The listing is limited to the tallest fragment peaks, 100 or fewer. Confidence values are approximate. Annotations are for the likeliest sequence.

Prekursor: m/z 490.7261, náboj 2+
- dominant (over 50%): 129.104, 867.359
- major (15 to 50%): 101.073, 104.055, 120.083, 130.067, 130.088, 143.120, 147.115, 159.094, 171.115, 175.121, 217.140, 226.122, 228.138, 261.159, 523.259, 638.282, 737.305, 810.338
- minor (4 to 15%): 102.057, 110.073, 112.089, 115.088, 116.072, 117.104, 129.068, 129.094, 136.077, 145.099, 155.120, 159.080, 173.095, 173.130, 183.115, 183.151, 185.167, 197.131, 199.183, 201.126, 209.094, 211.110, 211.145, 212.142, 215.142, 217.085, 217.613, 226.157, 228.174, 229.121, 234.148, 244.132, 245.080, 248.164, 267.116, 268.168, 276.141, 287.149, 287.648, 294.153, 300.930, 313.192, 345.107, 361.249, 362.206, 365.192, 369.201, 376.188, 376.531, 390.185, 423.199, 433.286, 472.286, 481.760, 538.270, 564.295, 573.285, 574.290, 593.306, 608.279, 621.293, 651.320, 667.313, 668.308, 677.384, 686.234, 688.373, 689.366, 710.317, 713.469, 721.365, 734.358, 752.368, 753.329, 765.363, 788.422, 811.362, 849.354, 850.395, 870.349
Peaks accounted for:
120.083	immonium F
129.104	y1-H2O
130.088	y1-NH3
143.120	a2
147.115	y1
171.115	b2
228.138	b3
244.132	y2-NH3
261.159	y2
345.107	internal GGDD
376.188	y3
523.259	y4
638.282	y5
810.338	y7
849.354	y8-H2O
867.359	y8
Suggested sequence: LGGDDFDNK (99%)
Theoretical neutral mass: 979.4247 Da | Precursor error: +13.2 ppm | Share of listed intensity explained: 42% | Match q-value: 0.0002 | Stretches of unproven order: none

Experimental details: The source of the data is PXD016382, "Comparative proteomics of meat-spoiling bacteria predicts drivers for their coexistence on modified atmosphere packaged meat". Sample conditions: material: bacterial cells; medium: meat simulation medium; time: exponential growth phase. The enzyme used for digestion was trypsin. Measured on Q Exactive HF-X (HCD).